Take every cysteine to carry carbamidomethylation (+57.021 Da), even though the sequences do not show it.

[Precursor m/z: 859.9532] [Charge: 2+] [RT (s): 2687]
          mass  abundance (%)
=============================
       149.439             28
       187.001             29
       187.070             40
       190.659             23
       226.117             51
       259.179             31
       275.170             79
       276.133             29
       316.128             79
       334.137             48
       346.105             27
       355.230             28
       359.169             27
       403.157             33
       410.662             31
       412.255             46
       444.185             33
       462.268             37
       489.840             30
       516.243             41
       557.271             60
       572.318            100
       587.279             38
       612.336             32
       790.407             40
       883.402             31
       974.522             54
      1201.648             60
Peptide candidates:
  EGFALGAVIAAEW[+15.9949]LAGK, very low
Precursor neutral mass: 1717.892 Da
Explained peaks:
187.070	b(2)+
275.170	y(3)+
276.133	internal-GFA
316.128	b(3)-H2O+
334.137	b(3)+
355.230	internal-AVIA
403.157	internal-AEW[+15.9949]
516.243	internal-AEW[+15.9949]L
557.271	b(6)-H2O+
790.407	y(7)+
974.522	y(9)+
1201.648	y(12)+

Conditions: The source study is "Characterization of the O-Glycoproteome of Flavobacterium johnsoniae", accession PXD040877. Sample origin: Flavobacterium johnsoniae UW101. Sample details: strain: UW101; material: soluble fraction; extract: SDS-PAGE gel bands, trypsin digest. Protein cleavage by trypsin. Instrument of acquisition: Orbitrap Fusion Lumos.